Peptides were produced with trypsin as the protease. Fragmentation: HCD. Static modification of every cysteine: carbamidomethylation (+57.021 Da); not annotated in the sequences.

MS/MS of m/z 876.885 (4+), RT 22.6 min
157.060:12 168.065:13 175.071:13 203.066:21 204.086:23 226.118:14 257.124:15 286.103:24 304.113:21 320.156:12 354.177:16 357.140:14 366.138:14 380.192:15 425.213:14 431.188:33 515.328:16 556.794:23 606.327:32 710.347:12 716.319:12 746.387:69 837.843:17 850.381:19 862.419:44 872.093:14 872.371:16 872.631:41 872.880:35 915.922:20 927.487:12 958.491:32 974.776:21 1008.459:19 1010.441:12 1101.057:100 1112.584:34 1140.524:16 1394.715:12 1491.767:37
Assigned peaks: y4 (515.328) | y8 (927.487) | y10^2 (606.327) | y16^2 (915.922) | y29^3 (1010.441) | b2 (203.066) | b3 (304.113) | b18^2 (837.843) | b3-H2O (286.103) | b4-H2O (357.140) | a2 (175.071) | p-H2O^4 (872.371) | p-NH3^4 (872.631) | p-NH3^4 13C (872.880)
Peptide call: SDTATGGESAGHATSSQEP(+15.99)SGCSDQRPAEDLNIR [35%]; or other [65%]